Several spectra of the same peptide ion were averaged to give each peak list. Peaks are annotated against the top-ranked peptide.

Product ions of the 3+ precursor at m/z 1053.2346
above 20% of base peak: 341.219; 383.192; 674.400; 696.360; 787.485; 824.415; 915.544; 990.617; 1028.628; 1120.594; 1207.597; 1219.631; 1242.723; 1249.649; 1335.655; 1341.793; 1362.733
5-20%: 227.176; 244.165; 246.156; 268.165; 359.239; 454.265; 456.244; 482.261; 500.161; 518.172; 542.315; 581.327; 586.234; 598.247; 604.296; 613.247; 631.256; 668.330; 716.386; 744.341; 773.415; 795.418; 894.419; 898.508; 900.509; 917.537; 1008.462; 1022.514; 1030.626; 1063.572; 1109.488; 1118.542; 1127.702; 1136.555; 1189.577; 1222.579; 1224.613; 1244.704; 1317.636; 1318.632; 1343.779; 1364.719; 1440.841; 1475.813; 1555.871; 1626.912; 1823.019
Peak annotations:
m/z 227.176: b2
m/z 246.156: y2
m/z 268.165: int. PVA
m/z 341.219: int. VIQ
m/z 359.239: y3
m/z 383.192: int. PVAD
m/z 456.244: int. DVIQ
m/z 482.261: int. PVADV
m/z 542.315: b5
m/z 581.327: int. PVADVV
m/z 604.296: b11^2
m/z 668.330: b12^2
m/z 674.400: y6
m/z 787.485: y7
m/z 824.415: b7
m/z 898.508: y8-17
m/z 915.544: y8
m/z 1028.628: y9
m/z 1118.542: b10-18
m/z 1127.702: y10
m/z 1136.555: b10
m/z 1189.577: b11-18
m/z 1207.597: b11
m/z 1242.723: y11
m/z 1317.636: b12-18
m/z 1318.632: b12-17
m/z 1335.655: b12
m/z 1341.793: y12
m/z 1440.841: y13
m/z 1555.871: y14
m/z 1626.912: y15
m/z 1823.019: y17
Candidate: IITDVHE[Oxidation]PSQAQPVADVVDVIQLPAFLAR (0.99)
Mods: oxidation on E7
Monoisotopic mass: 3156.6819 Da
Explained intensity: 67%
Species: Escherichia coli

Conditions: organism=Escherichia coli. Fragmentation | HCD.